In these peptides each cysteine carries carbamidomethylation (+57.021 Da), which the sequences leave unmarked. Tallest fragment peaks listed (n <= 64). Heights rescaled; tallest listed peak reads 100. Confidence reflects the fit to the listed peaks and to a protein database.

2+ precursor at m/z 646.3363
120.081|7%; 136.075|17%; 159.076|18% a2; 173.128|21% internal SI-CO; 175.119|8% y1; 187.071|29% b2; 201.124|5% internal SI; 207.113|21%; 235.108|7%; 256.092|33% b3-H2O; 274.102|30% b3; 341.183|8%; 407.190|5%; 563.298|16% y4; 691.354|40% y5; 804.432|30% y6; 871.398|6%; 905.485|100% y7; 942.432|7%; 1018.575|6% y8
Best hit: DASITIQTWTR 0.99
Molecular formula: C56H90N16O19
Calculated mass: 1290.6568 Da
Explained intensity: 81%
Bonds covered: 7 of 10
Measured neutral mass: 1290.658 Da
Order not fixed by the main ion series: D1-A2, T8-T10

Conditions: The proteins packaged in purified particles of medusavirus, a large DNA virus from hot spring water that infects Acanthamoeba, were identified. A single shotgun proteomics run of the purified virions was acquired. Sample conditions: organism: Medusavirus; material: purified virus particles; extract: whole virion proteins, tryptic digest; genome: AP018495. Protease for the digest: trypsin. Spectra from Q Exactive Plus.